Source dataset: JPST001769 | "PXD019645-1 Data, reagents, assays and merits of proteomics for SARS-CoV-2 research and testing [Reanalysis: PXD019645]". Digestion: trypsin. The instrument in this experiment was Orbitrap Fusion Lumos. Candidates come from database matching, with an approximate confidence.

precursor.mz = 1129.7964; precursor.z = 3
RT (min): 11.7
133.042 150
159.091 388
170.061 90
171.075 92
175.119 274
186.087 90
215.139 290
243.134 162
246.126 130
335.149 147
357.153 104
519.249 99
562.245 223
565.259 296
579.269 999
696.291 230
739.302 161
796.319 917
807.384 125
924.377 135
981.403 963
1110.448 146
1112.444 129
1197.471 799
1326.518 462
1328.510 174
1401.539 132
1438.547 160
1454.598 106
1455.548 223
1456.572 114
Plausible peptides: {"IEPC(+57.02)GHLMC(+57.02)TSC(+57.02)LTSWQESEGQGC(+57.02)PFC(+57.02)R": "90%"}
Formula: C138H211N41O47S6
Theoretical neutral mass: 3386.3705 Da
Error: -0.9 ppm
Share of listed intensity explained: 80%
Cleavages seen: 13 of 27
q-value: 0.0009
Observed mass: 3386.367 Da
Fragment ions: immonium C(cam) at 133.042, immonium W at 159.091, y1 at 175.119, int. GQ at 186.087, a2 at 215.139, b2 at 243.134, y2 at 335.149, y4-NH3 at 562.245, y4 at 579.269, int. PC(+57.02)GHLM at 696.291, y5 at 739.302, y6 at 796.319, b7 at 807.384, y7 at 924.377, y8 at 981.403, y9 at 1110.448, y10 at 1197.471, y11 at 1326.518, y12 at 1454.598